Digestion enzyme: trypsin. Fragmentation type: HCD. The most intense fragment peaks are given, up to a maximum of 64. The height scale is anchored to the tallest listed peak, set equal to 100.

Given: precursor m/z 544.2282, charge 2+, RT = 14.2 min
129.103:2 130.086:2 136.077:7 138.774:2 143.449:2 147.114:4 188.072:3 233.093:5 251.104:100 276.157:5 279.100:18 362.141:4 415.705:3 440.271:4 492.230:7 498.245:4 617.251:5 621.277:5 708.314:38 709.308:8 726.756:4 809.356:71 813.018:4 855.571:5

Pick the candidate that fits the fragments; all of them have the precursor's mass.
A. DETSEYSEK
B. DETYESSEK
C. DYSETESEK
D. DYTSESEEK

D = DYTSESEEK. Compare the matched b and y ions: 2 for A, 2 for B, 5 for C and 7 for D.

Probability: 0.99
Interpreted peaks: a2 at 251.104, y7 at 809.356, y6 at 708.314, b2 at 279.100, Y immonium at 136.077, y4 at 492.230, y5 at 621.277, y2 at 276.157, y1 at 147.114, b3-H2O at 362.141, y1-NH3 at 130.086, y1-H2O at 129.103